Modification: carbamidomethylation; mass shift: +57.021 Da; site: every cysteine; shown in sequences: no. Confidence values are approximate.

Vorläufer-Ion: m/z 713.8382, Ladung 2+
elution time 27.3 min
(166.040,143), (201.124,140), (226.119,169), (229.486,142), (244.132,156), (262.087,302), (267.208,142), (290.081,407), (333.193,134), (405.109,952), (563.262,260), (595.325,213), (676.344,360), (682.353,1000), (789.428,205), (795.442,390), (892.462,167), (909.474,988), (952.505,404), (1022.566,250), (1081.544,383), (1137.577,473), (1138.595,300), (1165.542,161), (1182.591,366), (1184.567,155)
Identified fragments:
595.325,y5
682.353,y6 +S
795.442,y7 +I
909.474,y8 +N
1022.566,y9 +I
1137.577,y10 +D
290.081,b2 +CE
405.109,b3 +D
892.462,y8-NH3
262.087,a2
201.124,internal-IS
Interpretation: CEDINISGSLYR
Posterior probability: 99%
Molecular formula: C59H95N17O22S | Backbone bonds with an ion: 6 of 11 | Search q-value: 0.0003 | Neutral mass: 1425.662 Da | Residues whose order the peaks leave open: C1-E2, G8-R12

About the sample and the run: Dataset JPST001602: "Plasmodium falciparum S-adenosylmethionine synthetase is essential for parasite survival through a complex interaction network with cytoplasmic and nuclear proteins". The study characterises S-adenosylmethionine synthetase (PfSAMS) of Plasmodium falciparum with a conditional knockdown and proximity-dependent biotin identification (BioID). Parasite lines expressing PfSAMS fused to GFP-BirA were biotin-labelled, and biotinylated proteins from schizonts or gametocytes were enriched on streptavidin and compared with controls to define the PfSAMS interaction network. Recorded for this sample: organism: Plasmodium falciparum; strain: NF54; extract: streptavidin pull-down of biotinylated proteins; method: nanoLC-MS/MS Orbitrap Exploris 480 DDA positive mode. Proteins were digested with trypsin. Fragmentation by HCD.